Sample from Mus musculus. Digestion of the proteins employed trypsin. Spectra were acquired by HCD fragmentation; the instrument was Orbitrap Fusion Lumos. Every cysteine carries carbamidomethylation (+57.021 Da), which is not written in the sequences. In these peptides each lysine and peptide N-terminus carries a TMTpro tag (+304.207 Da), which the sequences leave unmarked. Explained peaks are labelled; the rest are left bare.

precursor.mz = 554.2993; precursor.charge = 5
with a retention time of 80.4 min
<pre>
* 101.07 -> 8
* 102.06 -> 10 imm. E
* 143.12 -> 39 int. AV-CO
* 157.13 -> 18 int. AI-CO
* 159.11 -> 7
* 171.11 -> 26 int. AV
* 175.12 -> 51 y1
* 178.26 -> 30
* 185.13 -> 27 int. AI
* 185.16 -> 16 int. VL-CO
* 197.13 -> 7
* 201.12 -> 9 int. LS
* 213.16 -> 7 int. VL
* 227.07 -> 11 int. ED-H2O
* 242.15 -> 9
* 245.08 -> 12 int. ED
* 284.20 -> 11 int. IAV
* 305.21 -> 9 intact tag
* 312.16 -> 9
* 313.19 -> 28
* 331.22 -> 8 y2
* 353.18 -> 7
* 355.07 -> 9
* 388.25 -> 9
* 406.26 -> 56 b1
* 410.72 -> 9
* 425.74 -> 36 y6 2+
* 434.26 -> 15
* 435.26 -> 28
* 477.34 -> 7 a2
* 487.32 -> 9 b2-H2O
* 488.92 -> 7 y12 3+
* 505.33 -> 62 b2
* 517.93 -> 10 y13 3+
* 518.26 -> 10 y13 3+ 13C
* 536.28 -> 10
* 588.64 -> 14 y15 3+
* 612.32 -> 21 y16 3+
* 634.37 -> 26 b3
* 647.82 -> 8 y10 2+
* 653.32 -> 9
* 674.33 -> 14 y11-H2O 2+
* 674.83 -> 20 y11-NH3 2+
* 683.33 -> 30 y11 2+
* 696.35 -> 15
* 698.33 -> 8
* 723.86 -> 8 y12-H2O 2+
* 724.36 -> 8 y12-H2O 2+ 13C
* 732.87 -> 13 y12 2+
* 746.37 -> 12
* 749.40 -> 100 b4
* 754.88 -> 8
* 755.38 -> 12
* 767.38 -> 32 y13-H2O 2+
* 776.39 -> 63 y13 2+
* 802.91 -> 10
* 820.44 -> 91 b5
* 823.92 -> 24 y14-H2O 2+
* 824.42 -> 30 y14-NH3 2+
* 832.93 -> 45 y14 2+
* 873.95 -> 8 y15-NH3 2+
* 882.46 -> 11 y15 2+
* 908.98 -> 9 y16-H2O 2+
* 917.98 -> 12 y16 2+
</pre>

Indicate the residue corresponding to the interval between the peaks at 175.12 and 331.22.
The observed gap, 156.10, agrees with the residue mass of arginine (R), 156.10.

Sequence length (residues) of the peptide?
Number of residues: 22.

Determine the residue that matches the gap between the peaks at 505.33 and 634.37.
The gap equals 129.04 and corresponds to glutamate (E), which has a residue mass of 129.04.

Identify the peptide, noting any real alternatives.
TVEDAIAVLSVAEEADRHPERR 99%